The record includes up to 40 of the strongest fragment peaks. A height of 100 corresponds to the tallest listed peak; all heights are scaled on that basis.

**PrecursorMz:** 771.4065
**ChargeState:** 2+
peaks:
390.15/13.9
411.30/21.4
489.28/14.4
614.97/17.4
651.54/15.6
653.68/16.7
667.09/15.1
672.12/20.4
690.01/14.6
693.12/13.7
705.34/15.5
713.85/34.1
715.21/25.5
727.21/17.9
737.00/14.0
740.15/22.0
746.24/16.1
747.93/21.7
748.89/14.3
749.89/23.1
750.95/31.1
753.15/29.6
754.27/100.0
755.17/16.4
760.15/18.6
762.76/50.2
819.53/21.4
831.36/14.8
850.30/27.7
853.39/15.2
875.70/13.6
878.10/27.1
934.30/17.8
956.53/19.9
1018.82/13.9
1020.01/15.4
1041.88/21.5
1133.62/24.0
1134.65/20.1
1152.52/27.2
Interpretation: (-17.03)-QALIDTVESLVENK (prob. 0.90)
Mods: cyclisation to pyroglutamate on the N-terminus | Theoretical neutral mass: 1540.7985 Da | Explained intensity: 16% | Bond coverage: 4 of 13 | Precursor neutral mass: 1540.798 Da | Residues whose order the peaks leave open: Q1-I4, D5-E8, S9-L10, E12-K14
Labelled peaks:
390.15 → y3
489.28 → y4
1133.62 → y10
853.39 → b8
1152.52 → b11
762.76 → p-H2O++

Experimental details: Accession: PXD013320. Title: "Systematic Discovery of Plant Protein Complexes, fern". Material from Ceratopteris richardii was analysed. Frozen fronds powdered, extracted in Tris/NaCl/NP40 buffer, fractionated by SEC (BioSep SEC-s4000), SP3 bead digestion with trypsin, C18 desalting, Orbitrap Fusion data-dependent CID, 75 min gradient. Sample conditions: run type: fraction series; material: frond extract; extract: native extract, size exclusion chromatography. Cleaved with trypsin. Acquisition was done on Orbitrap Fusion. Low-resolution MS/MS; allow 0.5 m/z on fragment masses.